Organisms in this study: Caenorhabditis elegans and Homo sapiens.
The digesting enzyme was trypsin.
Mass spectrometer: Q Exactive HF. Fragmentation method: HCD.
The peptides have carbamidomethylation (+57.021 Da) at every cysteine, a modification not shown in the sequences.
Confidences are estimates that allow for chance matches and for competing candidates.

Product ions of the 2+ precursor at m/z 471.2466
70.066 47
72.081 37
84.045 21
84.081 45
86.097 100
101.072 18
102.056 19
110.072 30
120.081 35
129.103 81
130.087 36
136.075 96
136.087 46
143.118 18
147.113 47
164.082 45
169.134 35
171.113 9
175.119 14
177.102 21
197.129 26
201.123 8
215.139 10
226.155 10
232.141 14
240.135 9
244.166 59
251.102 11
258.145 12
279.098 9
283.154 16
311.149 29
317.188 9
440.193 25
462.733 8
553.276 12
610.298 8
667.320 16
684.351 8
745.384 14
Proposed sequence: [+26.0157]-HFELGGQK
ID confidence: strong, 85%
Mods: an acetaldehyde adduct on the N-terminus; Intensity explained: 61%; Bonds covered: 7 of 7; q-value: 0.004; Species: Caenorhabditis elegans
Peak labels:
- 84.045: E-H2O immonium
- 84.081: K-NH3 immonium
- 86.097: L/I immonium
- 101.072: Q immonium
- 102.056: E immonium
- 110.072: H immonium
- 120.081: F immonium
- 129.103: y1-H2O+
- 130.087: y1-NH3+
- 136.087: a1+
- 143.118: internal LG-CO
- 147.113: y1+
- 164.082: b1+
- 171.113: internal LG
- 258.145: y2-NH3+
- 283.154: a2+
- 311.149: b2+
- 440.193: b3+
- 462.733: parent-NH3++
- 553.276: b4+
- 610.298: b5+
- 667.320: b6+